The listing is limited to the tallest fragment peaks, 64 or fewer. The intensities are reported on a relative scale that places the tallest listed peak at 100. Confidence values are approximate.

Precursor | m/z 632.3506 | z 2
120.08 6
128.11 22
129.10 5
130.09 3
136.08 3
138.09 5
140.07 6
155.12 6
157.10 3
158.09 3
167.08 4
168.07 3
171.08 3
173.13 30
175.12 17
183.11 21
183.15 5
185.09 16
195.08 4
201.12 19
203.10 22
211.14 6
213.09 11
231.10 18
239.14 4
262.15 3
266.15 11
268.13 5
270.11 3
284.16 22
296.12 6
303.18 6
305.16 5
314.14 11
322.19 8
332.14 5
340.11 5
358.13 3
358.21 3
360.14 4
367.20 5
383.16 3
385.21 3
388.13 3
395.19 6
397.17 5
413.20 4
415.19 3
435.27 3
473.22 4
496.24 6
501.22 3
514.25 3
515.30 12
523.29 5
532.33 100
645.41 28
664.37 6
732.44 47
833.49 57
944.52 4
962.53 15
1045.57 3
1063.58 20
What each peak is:
y4+ 532.33
y7+ 833.49
y6+ 732.44
a2+ 173.13
y5+ 645.41
b3-H2O+ 284.16
internal TT 203.10
b2-H2O+ 183.11
y9+ 1063.58
b2+ 201.12
internal TQ[Deamidated] 231.10
y1+ 175.12
internal TT-H2O 185.09
y8+ 962.53
y4-NH3+ 515.30
internal TQ[Deamidated]-H2O 213.09
internal TTQ[Deamidated]-H2O 314.14
y2+ 322.19
imm F 120.08
internal LP 211.14
internal LP-CO 183.15
y9-H2O++ 523.29
internal TTQ[Deamidated] 332.14
y2-NH3+ 305.16
y8-H2O+ 944.52
b4-H2O+ 413.20
y9-H2O+ 1045.57
y6-NH3++ 358.21
y3+ 435.27
y1-NH3+ 158.09
b5-H2O+ 514.25
Shortlist:
1. VTTQ[Deamidated]TSLPLFR, very high, 99%
PTMs: deamidation on Q4
Chemical formula: C57H94N14O18
Precursor error: -0.3 ppm
Share of listed intensity explained: 76%
Bond coverage: 9 of 10
Residues the ladder does not order: V1-T2

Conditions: Material from Homo sapiens was analysed. Cleavage enzyme: trypsin. Fragmentation used: HCD.